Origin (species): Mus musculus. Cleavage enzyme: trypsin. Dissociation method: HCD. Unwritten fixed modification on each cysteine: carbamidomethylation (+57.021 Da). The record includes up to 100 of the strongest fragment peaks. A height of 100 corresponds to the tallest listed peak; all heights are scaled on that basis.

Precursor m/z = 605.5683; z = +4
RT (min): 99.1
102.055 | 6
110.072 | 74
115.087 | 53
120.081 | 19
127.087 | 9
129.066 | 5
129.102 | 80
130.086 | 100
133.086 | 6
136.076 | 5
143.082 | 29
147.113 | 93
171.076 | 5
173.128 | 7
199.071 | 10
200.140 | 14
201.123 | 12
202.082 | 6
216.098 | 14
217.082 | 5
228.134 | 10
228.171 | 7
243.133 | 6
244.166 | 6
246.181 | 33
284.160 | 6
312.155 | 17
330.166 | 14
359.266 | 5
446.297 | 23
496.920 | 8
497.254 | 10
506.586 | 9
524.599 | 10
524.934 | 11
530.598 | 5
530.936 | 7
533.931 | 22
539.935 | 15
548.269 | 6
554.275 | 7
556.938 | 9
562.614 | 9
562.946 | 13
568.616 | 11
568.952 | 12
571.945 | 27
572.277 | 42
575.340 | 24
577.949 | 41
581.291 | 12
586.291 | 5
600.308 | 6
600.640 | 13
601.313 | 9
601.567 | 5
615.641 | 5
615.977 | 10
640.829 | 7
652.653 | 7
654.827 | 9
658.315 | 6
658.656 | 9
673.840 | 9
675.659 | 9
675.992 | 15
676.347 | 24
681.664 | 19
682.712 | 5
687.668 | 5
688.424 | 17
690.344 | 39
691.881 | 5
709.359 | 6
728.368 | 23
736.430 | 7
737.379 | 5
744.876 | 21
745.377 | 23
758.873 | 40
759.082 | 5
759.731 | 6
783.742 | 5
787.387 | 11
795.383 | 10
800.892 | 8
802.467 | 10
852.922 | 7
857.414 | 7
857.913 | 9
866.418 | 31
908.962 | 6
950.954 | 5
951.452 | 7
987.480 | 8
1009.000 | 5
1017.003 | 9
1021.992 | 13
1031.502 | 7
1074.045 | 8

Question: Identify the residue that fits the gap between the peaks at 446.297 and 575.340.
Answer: The separation is 129.043, consistent with glutamate (E) at residue mass 129.043.

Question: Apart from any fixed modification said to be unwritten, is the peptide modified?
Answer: None to report.

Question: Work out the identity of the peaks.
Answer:
mz,ion
147.113,y1 +K
246.181,y2 +V
359.266,y3 +L
446.297,y4 +S
575.340,y5 +E
688.424,y6 +I
802.467,y7 +N
759.731,y19+++
143.082,b2 +AA
728.368,b7
581.291,b10++ +NYR
654.827,b11++ +F
690.344,b12++ +A
758.873,b13++ +H
539.935,b14+++ +T
866.418,b15++ +N
577.949,b15+++
615.641,b16+++ +I
987.480,b17++ +E
658.656,b17+++
687.668,b18+++ +S
129.102,y1-H2O
130.086,y1-NH3
228.171,y2-H2O
800.892,b14-NH3++
857.414,b15-H2O++
857.913,b15-NH3++
1021.992,b18-H2O++
115.087,a2
601.313,prec-NH3++++
173.128,internal-SL-CO
199.071,internal-ES-H2O
200.140,internal-NL-CO
201.123,internal-SL
202.082,internal-SN
216.098,internal-TN
217.082,internal-ES
228.134,internal-NL
243.133,internal-IE
312.155,internal-IES-H2O
330.166,internal-IES
102.055,E immonium
110.072,H immonium
120.081,F immonium
136.076,Y immonium
601.567,prec-NH3++++ isotope
615.977,b16+++ isotope

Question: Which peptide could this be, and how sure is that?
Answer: AASNLRDNYRFAHTNIESLVK
Match confidence: very strong

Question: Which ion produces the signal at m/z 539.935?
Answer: m/z 539.935 is due to b14+++, that is, the first 14 residues (AASNLRDNYRFAHT), charge 3+.